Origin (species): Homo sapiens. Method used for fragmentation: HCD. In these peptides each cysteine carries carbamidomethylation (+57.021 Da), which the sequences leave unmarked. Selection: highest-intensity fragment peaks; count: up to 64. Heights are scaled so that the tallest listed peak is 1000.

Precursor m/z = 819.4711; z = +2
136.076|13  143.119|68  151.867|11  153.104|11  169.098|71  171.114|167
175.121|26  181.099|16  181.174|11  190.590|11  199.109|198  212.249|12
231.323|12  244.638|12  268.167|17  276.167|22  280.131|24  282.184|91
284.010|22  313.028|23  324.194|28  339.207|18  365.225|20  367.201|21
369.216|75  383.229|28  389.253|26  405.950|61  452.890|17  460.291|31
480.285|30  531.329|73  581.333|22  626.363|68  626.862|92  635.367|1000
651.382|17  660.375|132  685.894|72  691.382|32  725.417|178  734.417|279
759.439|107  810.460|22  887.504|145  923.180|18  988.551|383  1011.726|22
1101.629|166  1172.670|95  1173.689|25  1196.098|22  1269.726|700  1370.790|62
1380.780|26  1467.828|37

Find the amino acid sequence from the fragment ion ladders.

Neutral mass 1636.928 Da (precursor m/z 819.4711, 2+).

y series | from C-terminus | start H2O + H+ (19.018):
y1 175.121: +156.103 = R
y2 276.167: +101.046 = T
y3 389.253: +113.086 = L/I
y4 460.291: +71.038 = A
y5 531.329: +71.038 = A
y6 660.375: +129.046 = E
y7 759.439: +99.064 = V
y8 887.504: +128.065 = Q
y9 988.551: +101.047 = T
y10 1101.629: +113.078 = L/I
y11 1172.670: +71.041 = A
y12 1269.726: +97.056 = P
y14 1467.828: +198.102 = perhaps P + T (order unknown)
The whole peptide (MH+) lies 170.11 above the last y ion, matching perhaps A + V, or G + L/I (order unknown)

b ladder, starting at 1.007 for a proton, read from the N-terminus:
b2 171.114: +170.107 = perhaps A + V, or G + L/I (order unknown)
b3 268.167: +97.053 = P
b4 369.216: +101.049 = T

That gives (170.107 Da)PTPALTQVEAALTR; these steps do not settle the rest. L stands for leucine or isoleucine, which have the same mass.

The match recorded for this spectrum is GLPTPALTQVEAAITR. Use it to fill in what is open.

GL accounts for the 170.107 gap (calc. 170.106).
Its calculated mass is 1636.915 Da, and the precursor gives 1636.928.

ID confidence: 0.99
Fragment assignments:
143.119,a(2)
153.104,b(2)-H2O
169.098,internal-PA
171.114,b(2)
175.121,y(1)
181.099,internal-PT-H2O
199.109,internal-PT
268.167,b(3)
276.167,y(2)
282.184,internal-PAL
367.201,internal-PTPA
369.216,b(4)
383.229,internal-TPAL
389.253,y(3)
460.291,y(4)
480.285,internal-PTPAL
531.329,y(5)
581.333,internal-PTPALT
626.363,y(12)-H2O(2+)
626.862,y(12)-H2O(2+) 13C
635.367,y(12)(2+)
660.375,y(6)
685.894,y(13)(2+)
725.417,y(14)-H2O(2+)
734.417,y(14)(2+)
759.439,y(7)
810.460,precursor-H2O(2+)
887.504,y(8)
988.551,y(9)
1101.629,y(10)
1172.670,y(11)
1269.726,y(12)
1467.828,y(14)